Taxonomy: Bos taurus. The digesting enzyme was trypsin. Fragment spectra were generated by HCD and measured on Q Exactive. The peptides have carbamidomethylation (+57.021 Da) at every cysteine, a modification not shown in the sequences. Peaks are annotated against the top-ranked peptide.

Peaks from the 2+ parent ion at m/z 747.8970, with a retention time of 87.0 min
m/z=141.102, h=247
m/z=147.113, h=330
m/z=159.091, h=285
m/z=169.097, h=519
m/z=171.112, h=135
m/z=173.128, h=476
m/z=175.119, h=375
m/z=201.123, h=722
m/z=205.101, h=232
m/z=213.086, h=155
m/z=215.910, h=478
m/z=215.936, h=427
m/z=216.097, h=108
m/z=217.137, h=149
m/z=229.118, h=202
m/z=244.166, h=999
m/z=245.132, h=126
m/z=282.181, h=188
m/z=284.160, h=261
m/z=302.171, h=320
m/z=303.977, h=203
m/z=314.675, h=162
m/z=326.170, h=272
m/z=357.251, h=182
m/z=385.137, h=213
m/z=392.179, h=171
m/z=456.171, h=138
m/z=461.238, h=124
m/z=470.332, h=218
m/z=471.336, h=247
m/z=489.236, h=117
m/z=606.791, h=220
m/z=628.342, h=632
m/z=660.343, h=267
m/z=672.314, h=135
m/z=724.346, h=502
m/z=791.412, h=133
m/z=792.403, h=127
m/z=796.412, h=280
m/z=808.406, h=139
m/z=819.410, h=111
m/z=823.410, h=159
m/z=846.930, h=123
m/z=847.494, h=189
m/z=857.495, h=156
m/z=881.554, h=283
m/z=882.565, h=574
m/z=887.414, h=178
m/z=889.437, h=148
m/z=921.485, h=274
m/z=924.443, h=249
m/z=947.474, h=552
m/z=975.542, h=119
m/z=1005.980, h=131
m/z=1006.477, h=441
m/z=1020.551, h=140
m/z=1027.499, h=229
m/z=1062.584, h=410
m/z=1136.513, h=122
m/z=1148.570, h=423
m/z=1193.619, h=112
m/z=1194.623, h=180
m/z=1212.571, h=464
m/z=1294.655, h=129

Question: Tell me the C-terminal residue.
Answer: K (lysine).

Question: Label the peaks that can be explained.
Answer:
mz,ion
147.113,y1 +K
244.166,y2 +P
357.251,y3 +I
847.494,y7
1062.584,y9 +SQ
1193.619,y10 +M
201.123,b2 +SL
302.171,b3 +T
284.160,b3-H2O
173.128,a2
392.179,DLY internal

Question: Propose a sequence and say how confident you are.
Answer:
- SLTMSQVDLYIPK, high, 99%

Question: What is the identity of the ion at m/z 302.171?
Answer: You are looking at b3 at m/z 302.171, which corresponds to the first 3 residues (SLT), charge 1+.

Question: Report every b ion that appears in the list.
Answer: b2 and b3.

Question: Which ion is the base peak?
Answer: m/z 244.166 = y2; the last 2 residues (PK), charge 1+.

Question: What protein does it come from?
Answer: Corticosteroid-binding globulin (SERPINA6, E1BF81), residues 290 to 302.